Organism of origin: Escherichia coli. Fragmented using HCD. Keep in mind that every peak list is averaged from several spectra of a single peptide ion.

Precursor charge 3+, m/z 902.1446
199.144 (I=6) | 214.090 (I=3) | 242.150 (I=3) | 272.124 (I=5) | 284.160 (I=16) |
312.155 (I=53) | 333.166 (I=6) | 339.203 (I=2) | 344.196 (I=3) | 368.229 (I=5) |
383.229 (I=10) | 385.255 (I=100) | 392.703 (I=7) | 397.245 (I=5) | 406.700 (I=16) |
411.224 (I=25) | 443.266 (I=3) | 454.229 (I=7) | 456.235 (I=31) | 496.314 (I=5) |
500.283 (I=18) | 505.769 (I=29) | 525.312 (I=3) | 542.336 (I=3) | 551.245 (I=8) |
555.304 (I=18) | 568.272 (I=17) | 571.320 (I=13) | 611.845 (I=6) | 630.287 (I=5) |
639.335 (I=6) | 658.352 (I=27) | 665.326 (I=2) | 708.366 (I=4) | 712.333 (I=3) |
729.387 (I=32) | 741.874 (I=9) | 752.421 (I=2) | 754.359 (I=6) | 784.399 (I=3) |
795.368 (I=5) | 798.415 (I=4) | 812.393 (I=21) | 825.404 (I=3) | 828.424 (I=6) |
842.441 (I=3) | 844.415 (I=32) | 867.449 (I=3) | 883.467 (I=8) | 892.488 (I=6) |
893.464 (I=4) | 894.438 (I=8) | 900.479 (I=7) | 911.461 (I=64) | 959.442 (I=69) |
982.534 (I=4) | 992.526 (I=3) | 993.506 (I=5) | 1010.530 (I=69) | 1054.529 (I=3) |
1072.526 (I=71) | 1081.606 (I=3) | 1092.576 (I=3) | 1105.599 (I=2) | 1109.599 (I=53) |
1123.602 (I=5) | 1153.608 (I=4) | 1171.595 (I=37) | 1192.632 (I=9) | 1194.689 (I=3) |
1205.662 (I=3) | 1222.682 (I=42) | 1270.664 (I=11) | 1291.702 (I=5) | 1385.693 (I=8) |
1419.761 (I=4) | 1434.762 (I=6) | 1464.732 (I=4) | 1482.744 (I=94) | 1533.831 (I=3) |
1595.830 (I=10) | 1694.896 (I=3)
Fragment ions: 199.144 int. VV; 242.150 int. AIG; 312.155 int. PDV; 339.203 b4; 344.196 int. PFV; 368.229 y3-NH3; 385.255 y3; 411.224 int. PDVV; 443.266 int. PFVV; 454.229 b5; 500.283 y4; 542.336 int. PFVVV; 551.245 b6-NH3; 568.272 b6; 571.320 y5; 639.335 int. PDVVID; 658.352 y6; 665.326 b7; 729.387 y7; 741.874 y14++; 784.399 a8; 795.368 b8-NH3; 798.415 y15++; 812.393 b8; 844.415 y8; 883.467 a9; 894.438 b9-NH3; 911.461 b9; 959.442 y9; 982.534 a10; 992.526 b10-H2O; 993.506 b10-NH3; 1010.530 b10; 1072.526 y10; 1081.606 a11; 1092.576 b11-NH3; 1109.599 b11; 1171.595 y11; 1194.689 a12; 1205.662 b12-NH3; 1222.682 b12; 1270.664 y12; 1385.693 y13; 1434.762 b14; 1464.732 y14-H2O; 1482.744 y14; 1533.831 b15; 1595.830 y15; 1694.896 y16
Candidates:
  PAIGDNPFVVVLPDVVIDDASADPLR (confidence 99%)
Modified residues: none
Elemental formula: C122H194N30O39
Calculated monoisotopic mass: 2703.4119 Da
Share of listed intensity explained: 80%
Taxon: Escherichia coli
Stretches of unproven order: P1-G4, P24-R26